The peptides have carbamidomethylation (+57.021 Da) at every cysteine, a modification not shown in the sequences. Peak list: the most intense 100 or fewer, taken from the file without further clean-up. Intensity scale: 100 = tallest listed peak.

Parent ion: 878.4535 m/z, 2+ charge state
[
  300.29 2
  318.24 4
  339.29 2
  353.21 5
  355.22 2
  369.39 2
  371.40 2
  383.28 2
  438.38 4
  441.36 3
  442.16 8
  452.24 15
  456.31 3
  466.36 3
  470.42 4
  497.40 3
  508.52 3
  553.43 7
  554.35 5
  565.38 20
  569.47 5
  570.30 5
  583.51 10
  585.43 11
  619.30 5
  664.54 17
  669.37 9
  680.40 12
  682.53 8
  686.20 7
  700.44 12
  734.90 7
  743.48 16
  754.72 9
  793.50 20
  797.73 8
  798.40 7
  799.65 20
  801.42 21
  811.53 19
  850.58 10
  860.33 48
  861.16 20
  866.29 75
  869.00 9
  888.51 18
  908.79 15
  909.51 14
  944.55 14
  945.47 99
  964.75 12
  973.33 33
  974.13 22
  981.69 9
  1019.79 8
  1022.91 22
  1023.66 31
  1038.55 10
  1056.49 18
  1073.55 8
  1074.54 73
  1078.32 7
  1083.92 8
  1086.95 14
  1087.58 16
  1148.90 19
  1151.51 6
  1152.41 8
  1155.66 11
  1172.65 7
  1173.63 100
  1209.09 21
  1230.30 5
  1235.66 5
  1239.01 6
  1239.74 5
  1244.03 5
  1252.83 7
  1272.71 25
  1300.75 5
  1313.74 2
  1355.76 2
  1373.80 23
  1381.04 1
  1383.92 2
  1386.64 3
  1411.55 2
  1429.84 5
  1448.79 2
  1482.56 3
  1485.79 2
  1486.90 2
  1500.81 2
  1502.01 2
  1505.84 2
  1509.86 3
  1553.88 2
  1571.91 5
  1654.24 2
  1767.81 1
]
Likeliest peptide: IGVLTVVEGSTDEEAAR(+10)
Assignment confidence: 99%
Modified residues: a heavy SILAC label on R17 | Calculated mass: 1754.8926 Da | Explained intensity: 45% | Bonds covered: 13 of 16 | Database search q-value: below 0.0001 | Protein's organism: Staphylococcus aureus | Neutral mass: 1754.892 Da | Residues whose order the peaks leave open: I1-L4
Annotation: 456.31 [y4] | 585.43 [y5] | 700.44 [y6] | 801.42 [y7] | 888.51 [y8] | 945.47 [y9] | 1074.54 [y10] | 1173.63 [y11] | 1272.71 [y12] | 1373.80 [y13] | 383.28 [b4] | 583.51 [b6] | 682.53 [b7] | 811.53 [b8] | 1300.75 [b13] | 1429.84 [b14] | 1500.81 [b15] | 1571.91 [b16] | 438.38 [y4-H2O] | 1056.49 [y10-H2O] | 1155.66 [y11-H2O] | 1355.76 [y13-H2O] | 734.90 [y14-H2O(2+)] | 466.36 [b5-H2O] | 565.38 [b6-H2O] | 664.54 [b7-H2O] | 850.58 [b9-H2O] | 1553.88 [b16-H2O] | 793.50 [y15(2+) or b8-H2O] | 1502.01 [b15 iso1]

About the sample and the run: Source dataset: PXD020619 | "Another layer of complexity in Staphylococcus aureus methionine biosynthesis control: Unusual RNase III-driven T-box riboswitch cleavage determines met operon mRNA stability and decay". Sampled organism(s): Staphylococcus aureus subsp. aureus str. Newman. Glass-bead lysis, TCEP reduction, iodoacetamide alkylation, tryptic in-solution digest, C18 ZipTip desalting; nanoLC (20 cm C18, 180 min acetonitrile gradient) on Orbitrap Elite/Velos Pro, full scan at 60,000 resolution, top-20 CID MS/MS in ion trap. Proteins were proteolysed with trypsin. Fragment tolerance: 0.5 m/z.